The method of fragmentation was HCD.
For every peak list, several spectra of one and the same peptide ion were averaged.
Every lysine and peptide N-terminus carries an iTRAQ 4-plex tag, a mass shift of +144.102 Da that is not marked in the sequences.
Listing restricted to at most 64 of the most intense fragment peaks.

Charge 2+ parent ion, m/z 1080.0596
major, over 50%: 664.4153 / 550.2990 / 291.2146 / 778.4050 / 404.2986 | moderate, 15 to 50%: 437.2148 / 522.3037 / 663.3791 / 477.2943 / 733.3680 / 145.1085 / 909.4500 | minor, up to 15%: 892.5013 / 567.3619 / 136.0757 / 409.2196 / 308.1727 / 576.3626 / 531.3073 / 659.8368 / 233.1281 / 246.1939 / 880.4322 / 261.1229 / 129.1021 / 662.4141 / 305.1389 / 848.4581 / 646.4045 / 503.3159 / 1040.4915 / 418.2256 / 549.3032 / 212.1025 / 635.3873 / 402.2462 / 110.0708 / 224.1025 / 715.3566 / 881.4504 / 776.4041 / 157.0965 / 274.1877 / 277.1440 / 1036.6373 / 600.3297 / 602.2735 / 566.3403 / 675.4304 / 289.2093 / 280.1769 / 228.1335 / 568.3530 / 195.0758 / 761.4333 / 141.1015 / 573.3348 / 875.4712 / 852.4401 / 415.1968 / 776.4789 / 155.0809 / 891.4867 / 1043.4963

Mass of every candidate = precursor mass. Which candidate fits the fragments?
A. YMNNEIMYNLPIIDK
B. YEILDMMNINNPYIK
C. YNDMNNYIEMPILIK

Answer: B

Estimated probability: 99%
Peaks accounted for:
* 136.0757 = imm(Y)
* 145.1085 = cleaved tag
* 212.1025 = internal NP
* 228.1335 = internal NI
* 233.1281 = internal PY-28
* 261.1229 = internal PY
* 274.1877 = y1-17
* 280.1769 = a1
* 291.2146 = y1
* 308.1727 = b1
* 404.2986 = y2
* 409.2196 = a2
* 437.2148 = b2
* 522.3037 = a3
* 550.2990 = b3
* 567.3619 = y3
* 635.3873 = a4
* 646.4045 = y4-18
* 663.3791 = b4
* 664.4153 = y4
* 761.4333 = y5-17
* 778.4050 = b5
* 875.4712 = y6-17
* 881.4504 = a6
* 892.5013 = y6
* 909.4500 = b6
* 1040.4915 = b7